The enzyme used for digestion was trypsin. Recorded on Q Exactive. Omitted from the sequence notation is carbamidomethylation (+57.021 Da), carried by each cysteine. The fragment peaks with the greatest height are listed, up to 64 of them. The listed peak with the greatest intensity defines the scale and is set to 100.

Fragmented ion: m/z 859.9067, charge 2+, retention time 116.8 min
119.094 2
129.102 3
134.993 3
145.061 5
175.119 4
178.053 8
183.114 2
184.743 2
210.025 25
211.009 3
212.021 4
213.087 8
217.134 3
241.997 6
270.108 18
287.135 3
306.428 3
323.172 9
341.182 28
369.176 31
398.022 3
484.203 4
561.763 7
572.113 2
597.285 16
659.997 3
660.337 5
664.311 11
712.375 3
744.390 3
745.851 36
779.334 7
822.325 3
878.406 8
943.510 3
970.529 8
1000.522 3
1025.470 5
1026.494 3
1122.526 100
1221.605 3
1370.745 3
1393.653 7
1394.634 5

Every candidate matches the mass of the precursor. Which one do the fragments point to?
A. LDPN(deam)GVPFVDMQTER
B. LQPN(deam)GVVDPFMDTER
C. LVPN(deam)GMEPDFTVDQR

Candidate A, LDPN(deam)GVPFVDMQTER. b and y ion matches: 11 for A, 1 for B and 1 for C.

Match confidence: firm
Ions assigned:
1122.526	y9
745.851	y13^2
369.176	internal-PN(deam)GV
270.108	internal-PN(deam)G
597.285	b6
664.311	y5
213.087	internal-DP
878.406	y7
1393.653	y12
561.763	y9^2
779.334	y6
1025.470	y8
175.119	y1
1221.605	y10
287.135	y2-NH3